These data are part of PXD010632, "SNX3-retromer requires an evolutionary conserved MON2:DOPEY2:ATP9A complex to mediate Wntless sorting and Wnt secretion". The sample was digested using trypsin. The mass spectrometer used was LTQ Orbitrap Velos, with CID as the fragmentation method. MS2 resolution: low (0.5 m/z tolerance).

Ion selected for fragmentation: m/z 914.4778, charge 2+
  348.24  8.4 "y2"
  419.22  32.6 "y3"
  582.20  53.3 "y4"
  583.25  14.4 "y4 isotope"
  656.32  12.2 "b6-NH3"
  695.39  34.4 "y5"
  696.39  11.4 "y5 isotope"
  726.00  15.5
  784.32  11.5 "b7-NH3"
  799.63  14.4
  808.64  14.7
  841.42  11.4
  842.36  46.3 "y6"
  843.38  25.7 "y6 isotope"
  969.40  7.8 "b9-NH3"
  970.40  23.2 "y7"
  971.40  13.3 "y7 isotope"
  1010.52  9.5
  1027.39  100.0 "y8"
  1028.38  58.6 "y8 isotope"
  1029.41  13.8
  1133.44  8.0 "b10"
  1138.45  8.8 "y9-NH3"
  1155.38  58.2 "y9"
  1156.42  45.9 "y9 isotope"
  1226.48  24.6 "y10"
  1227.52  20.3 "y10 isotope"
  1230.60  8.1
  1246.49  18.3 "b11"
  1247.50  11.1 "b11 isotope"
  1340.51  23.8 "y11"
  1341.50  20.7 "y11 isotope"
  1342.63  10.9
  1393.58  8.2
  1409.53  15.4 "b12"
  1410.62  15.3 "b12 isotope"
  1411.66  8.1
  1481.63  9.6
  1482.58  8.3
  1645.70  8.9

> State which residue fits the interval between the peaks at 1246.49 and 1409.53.
The distance between the peaks is 163.04, which fits the residue mass of tyrosine (Y), 163.06.

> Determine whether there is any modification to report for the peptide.
Yes. To report: a heavy SILAC label on R15.

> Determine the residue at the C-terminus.
Arginine (R).

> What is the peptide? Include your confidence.
VLFQNAQGQFLYAYR[Label:13C(6)15N(4)] (confidence 0.99)

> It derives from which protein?
tRNA endonuclease ANKZF1 (ANKZF1, Q9H8Y5), residues 165 to 179.

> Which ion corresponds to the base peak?
The peak at m/z 1027.39 comes from y8, that is, the last 8 residues (GQFLYAYR), charge 1+.

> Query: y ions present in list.
y2, y3, y4, y5, y6, y7, y8, y9, y10 and y11.